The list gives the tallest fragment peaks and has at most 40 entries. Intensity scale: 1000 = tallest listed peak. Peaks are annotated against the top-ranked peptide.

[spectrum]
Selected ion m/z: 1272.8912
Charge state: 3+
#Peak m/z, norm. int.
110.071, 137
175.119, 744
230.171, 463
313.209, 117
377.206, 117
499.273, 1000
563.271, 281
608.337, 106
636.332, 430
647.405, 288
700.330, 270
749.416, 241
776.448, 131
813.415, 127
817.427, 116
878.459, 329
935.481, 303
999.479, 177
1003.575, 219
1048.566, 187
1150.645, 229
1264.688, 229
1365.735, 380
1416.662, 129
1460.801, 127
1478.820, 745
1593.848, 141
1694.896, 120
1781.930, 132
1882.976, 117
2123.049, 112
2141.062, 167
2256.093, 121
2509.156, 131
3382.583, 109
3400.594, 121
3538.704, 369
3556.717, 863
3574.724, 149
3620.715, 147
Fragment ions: 110.071 is immonium H, 175.119 is y1, 230.171 is tag ion, 377.206 is b1, 499.273 is b3-CH4SO, 563.271 is b3, 636.332 is b4-CH4SO, 647.405 is y3, 700.330 is b4, 749.416 is b5-CH4SO, 776.448 is y4, 813.415 is b5, 878.459 is b6-CH4SO, 935.481 is b7-CH4SO, 999.479 is b7, 1003.575 is y6, 1048.566 is b8-CH4SO, 1150.645 is y7, 1264.688 is y8, 1365.735 is y9, 1460.801 is y10-H2O, 1478.820 is y10, 1593.848 is y11, 1694.896 is y12, 1781.930 is y13, 1882.976 is y14, 2123.049 is y16-H2O, 2141.062 is y16, 2256.093 is y17
Interpretation: (tmt)-M(ox)ADHLEGLS(ph)S(ph)DDEETSTDITNFNLEK(tmt)DR (prob. 99%)
PTMs: a TMT 6/10/11-plex tag on the N-terminus, oxidation on M1, phosphorylation on S9, phosphorylation on S10 and a TMT 6/10/11-plex tag on K26
Calculated mass: 3815.6528 Da
Cleavages seen: 19 of 27
Protein: PAX3- and PAX7-binding protein 1 (PAXBP1, Q9Y5B6)
Organism: Homo sapiens
Observed mass: 3815.652 Da

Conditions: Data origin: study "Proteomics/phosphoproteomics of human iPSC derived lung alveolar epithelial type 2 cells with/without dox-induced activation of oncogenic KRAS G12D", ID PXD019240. Organism(s): Homo sapiens. The sample: strain: iPSC line with NKX2-1 GFP and SFTPC tdTomato reporters; material: iPSC-derived alveolar epithelial type 2 cells; genotype: doxycycline-inducible KRAS G12D in AAVS1; extract: phosphopeptide enrichment; tmt mix: doxycycline vs vehicle. The proteins were cleaved with trypsin. MS instrument: Q Exactive HF-X. Charge deconvolution was applied to those fragments whose charge was readable.